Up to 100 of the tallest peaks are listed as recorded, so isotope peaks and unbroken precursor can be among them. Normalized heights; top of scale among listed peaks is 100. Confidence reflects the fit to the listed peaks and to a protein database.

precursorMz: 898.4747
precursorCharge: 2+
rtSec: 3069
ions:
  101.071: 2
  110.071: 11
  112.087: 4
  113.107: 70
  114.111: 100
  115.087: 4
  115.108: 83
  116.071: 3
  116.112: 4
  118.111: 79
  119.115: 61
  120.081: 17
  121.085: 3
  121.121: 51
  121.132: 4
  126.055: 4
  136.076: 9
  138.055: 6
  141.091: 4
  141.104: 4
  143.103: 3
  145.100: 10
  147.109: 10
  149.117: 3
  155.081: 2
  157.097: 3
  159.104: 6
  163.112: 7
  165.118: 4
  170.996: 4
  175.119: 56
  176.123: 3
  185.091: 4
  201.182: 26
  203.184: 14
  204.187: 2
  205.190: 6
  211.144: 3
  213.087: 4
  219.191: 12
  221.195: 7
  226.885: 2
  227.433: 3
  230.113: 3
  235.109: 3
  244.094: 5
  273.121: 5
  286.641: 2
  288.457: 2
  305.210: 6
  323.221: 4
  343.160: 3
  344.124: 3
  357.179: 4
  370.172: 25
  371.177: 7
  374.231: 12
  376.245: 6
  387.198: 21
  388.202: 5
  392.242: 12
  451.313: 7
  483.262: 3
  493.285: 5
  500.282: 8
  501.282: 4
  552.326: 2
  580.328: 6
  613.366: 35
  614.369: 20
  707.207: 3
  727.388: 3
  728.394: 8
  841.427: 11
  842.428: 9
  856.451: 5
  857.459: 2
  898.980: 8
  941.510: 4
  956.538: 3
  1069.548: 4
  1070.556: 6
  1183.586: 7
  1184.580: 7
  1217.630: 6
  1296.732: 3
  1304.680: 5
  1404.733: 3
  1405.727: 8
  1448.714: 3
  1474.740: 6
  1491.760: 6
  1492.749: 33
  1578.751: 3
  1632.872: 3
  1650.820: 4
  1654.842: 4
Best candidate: (itraq8)-STSFNVQDLLPDR (0.99)
Molecular formula: C71[13C]7H126N21[15N]O26
Theoretical neutral mass: 1794.9419 Da
Precursor error: -3.9 ppm
Share of listed intensity explained: 67%
From protein: Myosin light chain kinase, smooth muscle (MYLK, A0A452ET89)
Protein's organism: Capra hircus
Residues whose order the peaks leave open: P11-D12
Fragment matches: 101.071 [imm Q] | 112.087 [imm R-17] | 113.107 [tag reporter] | 114.111 [tag reporter] | 115.108 [tag reporter] | 116.112 [tag reporter] | 118.111 [tag reporter] | 119.115 [tag reporter] | 121.121 [tag reporter] | 175.119 [y1] | 176.123 [y1 iso1] | 273.121 [y2-17] | 305.210 [intact tag] | 343.160 [internal VQD] | 370.172 [y3-17] | 371.177 [y3-17 iso1] | 387.198 [y3] | 388.202 [y3 iso1] | 392.242 [b1] | 483.262 [y4-17] | 493.285 [b2] | 500.282 [y4] | 501.282 [y4 iso1] | 552.326 [a3] | 580.328 [b3] | 613.366 [y5] | 614.369 [y5 iso1] | 727.388 [b4] | 728.394 [y6] | 841.427 [b5] | 842.428 [b5 iso1] | 856.451 [y7] | 857.459 [y7 iso1] | 1069.548 [y9] | 1183.586 [b8] | 1184.580 [b8 iso1] | 1404.733 [y12]

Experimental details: Sample origin: Capra hircus. Conditions of this sample: strain: Anhui white goat; material: ovary; itraq mix: prepubertal and pubertal ovaries. Proteins were proteolysed with trypsin. The instrument used was Q Exactive HF.